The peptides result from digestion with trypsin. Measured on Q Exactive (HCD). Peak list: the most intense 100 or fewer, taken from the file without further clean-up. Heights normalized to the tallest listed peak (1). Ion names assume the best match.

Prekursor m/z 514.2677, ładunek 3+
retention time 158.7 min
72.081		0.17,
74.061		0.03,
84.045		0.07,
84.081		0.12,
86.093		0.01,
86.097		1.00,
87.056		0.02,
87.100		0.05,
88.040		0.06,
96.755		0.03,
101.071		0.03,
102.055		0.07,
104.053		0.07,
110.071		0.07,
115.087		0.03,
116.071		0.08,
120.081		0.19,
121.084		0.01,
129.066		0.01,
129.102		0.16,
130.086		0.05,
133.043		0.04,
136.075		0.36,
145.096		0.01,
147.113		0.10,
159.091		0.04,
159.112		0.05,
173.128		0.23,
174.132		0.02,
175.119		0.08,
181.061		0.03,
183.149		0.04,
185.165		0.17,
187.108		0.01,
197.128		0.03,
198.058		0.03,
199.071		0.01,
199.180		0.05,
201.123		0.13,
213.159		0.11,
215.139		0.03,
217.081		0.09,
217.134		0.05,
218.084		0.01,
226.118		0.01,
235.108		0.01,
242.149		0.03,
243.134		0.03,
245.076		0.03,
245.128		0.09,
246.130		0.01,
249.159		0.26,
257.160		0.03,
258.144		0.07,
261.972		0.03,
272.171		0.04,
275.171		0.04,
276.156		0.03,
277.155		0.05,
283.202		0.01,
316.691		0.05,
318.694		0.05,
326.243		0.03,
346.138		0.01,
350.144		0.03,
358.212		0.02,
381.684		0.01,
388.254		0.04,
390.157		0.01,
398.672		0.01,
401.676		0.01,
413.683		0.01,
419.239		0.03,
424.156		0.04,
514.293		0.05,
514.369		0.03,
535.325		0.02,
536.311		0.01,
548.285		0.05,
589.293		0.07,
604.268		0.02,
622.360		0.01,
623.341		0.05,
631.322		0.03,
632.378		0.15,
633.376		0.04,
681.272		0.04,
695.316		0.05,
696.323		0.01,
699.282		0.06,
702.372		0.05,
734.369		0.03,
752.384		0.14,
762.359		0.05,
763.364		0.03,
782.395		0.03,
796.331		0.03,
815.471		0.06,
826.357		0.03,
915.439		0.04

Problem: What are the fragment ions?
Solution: 147.11 y(1), 74.06 y(1)^2+, 275.17 y(2), 388.25 y(3), 535.33 y(4), 632.38 y(5), 316.69 y(5)^2+, 699.28 b(6), 350.14 b(6)^2+, 796.33 b(7), 398.67 b(7)^2+, 129.10 y(1)-18, 130.09 y(1)-17, 257.16 y(2)-18, 258.14 y(2)-17, 681.27 b(6)-18, 390.16 b(7)-17^2+, 358.21 int. LPF, 424.16 int. HGND, 84.05 imm Q-17, 84.08 imm K-17, 86.10 imm L/I, 87.06 imm N, 88.04 imm D, 101.07 imm Q, 110.07 imm H, 120.08 imm F, 87.10 imm L/I M+1, 121.08 imm F M+1, 633.38 y(5) M+1

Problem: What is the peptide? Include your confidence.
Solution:
1) FQHGNDPLPFIQK [almost certain, 99%]
Likely co-fragmented peptide: LYESFLEK, 2+, precursor 514.77. Ions: 276.16 y(2), 277.16 b(2), 536.31 y(4), 623.34 y(5), 752.38 y(6), 915.44 y(7)